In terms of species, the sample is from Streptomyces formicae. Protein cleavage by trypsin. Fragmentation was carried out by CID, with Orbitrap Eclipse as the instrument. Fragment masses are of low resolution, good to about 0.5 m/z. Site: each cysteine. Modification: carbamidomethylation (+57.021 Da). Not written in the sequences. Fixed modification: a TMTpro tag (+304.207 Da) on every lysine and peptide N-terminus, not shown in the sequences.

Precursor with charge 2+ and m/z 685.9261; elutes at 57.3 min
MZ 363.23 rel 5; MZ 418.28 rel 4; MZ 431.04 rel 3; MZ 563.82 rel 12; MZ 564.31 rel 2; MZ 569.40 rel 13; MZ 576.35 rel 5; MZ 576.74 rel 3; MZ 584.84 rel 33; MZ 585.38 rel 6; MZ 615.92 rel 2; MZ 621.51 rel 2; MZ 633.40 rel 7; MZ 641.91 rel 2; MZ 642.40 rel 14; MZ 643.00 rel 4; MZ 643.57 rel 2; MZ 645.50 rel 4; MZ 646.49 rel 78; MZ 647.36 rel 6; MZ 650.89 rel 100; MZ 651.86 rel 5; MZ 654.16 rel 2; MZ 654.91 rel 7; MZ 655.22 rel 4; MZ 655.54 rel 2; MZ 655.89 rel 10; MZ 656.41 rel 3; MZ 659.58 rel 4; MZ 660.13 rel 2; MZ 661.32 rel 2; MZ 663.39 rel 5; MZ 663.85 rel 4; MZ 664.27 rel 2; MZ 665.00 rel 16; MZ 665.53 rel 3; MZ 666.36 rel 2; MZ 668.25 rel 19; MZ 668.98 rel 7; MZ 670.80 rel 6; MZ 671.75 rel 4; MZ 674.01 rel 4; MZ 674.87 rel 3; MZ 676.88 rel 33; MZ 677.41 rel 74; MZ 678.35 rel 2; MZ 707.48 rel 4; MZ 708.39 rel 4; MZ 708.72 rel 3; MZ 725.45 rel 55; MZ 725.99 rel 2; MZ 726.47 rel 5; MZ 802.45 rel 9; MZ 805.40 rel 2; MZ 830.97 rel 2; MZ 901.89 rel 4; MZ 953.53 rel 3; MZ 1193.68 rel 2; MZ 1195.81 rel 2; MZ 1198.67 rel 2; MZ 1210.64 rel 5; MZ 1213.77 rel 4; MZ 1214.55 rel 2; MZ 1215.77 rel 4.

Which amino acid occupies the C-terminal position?
Serine, written S.

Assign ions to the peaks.
569.40	y5
725.45	y6
953.53	y8
418.28	b1
646.49	b3
802.45	b4
584.84	b7²⁺
707.48	y6-H2O
708.39	y6-NH3
677.41	prec-H2O²⁺
647.36	b3+i

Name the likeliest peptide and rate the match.
LIDRPLRPS
Estimated confidence: 98%

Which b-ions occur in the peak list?
b1, b3, b4 and b7.

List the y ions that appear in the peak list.
y5, y6 and y8.

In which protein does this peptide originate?
Polyribonucleotide nucleotidyltransferase (pnp, A0ABY3WHJ1), residues 101 to 109.